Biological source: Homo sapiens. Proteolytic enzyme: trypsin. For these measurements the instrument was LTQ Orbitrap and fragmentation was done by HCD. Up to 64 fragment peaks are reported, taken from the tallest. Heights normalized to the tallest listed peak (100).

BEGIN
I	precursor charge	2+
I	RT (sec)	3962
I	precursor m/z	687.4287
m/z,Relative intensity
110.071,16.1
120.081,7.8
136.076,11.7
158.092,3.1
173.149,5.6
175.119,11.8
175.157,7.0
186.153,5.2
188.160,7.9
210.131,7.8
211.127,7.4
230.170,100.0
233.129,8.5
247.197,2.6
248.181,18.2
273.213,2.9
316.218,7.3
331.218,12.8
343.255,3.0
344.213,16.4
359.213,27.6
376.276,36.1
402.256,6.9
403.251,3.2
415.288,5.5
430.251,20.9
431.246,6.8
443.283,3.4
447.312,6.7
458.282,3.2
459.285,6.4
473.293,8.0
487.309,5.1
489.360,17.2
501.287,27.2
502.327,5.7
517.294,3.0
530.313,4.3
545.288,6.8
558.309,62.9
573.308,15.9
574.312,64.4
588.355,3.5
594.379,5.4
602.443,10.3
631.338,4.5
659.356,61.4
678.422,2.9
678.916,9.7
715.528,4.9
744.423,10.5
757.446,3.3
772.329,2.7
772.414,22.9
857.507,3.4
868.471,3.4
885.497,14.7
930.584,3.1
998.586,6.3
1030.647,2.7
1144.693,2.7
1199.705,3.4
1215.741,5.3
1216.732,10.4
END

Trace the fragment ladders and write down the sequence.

The neutral mass is 1372.843 Da for the 2+ precursor at m/z 687.4287.

y ions, from the C-terminus, starting at water plus a proton (19.018):
y1 376.276: +357.258 = K(+229.16)
y2 489.360: +113.084 = L/I
y3 602.443: +113.083 = L/I
y4 715.528: +113.085 = L/I
y 1030.647: +315.119 = a gap that fits E + W (order open)
Gap from the last y ion to MH+: 343.20 = N with the terminal +229.16

The b series goes from the N-terminus, and its starting value is a proton (1.007):
b1 344.213: +343.206 = N with the terminal +229.16
b2 431.246: +87.033 = S
b3 545.288: +114.042 = N
b5 772.414: +227.126 = a gap that fits A + R, or L/I + N, or Q + V (order open)
b6 885.497: +113.083 = L/I
b7 998.586: +113.089 = L/I
Gap between the last b ion and the whole peptide (MH+, less water): 357.25 = K(+229.16)

Between the cleavages of b 545.288 and y 715.528, by the precursor mass: 114.04 = N

Assigned peptide [+229.1629]-NSNNLIIK[+229.1629], theoretical mass 1372.844 Da. The masses do not tell L from I, so that choice is not read from the ladders.

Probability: 99%
Fragment assignments: tag ion = 230.170, y1 = 376.276, b5 = 772.414, y2 = 489.360, b1 = 344.213, b6 = 885.497, a5 = 744.423, y3 = 602.443, precursor-NH3++ = 678.916, a1 = 316.218, b3 = 545.288, b2 = 431.246, b7 = 998.586, y5++ = 415.288, y4 = 715.528, b6-NH3 = 868.471, a6 = 857.507, a2 = 403.251, a3 = 517.294, precursor-H2O++ = 678.422, y7 = 1030.647